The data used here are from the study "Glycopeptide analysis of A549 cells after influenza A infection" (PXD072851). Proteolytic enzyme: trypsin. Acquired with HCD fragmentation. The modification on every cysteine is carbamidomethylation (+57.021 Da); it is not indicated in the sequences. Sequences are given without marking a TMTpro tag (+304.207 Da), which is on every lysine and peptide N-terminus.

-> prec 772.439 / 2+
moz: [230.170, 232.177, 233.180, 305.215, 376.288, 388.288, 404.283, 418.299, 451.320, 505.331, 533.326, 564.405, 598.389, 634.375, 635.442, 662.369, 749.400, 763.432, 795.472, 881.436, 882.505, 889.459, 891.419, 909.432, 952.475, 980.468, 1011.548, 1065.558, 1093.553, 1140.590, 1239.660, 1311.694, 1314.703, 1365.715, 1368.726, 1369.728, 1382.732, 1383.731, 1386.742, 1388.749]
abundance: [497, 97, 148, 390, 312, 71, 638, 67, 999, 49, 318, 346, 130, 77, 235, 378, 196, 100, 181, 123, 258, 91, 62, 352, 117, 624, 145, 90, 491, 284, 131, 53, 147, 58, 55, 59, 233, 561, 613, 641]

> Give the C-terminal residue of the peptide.
Lysine, K.

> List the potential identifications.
{"VEESCAIK": "99%"}

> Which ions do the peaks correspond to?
{"305.215": "whole tag", "376.288": "a1", "404.283": "b1", "451.320": "y1", "505.331": "a2", "533.326": "b2", "564.405": "y2", "634.375": "a3", "635.442": "y3", "662.369": "b3", "749.400": "b4", "763.432": "precursor-H2O^2", "795.472": "y4", "881.436": "a5", "882.505": "y5", "891.419": "b5-H2O", "909.432": "b5", "952.475": "a6", "980.468": "b6", "1011.548": "y6", "1065.558": "a7", "1093.553": "b7", "1140.590": "y7"}

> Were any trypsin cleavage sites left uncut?
Count: 0.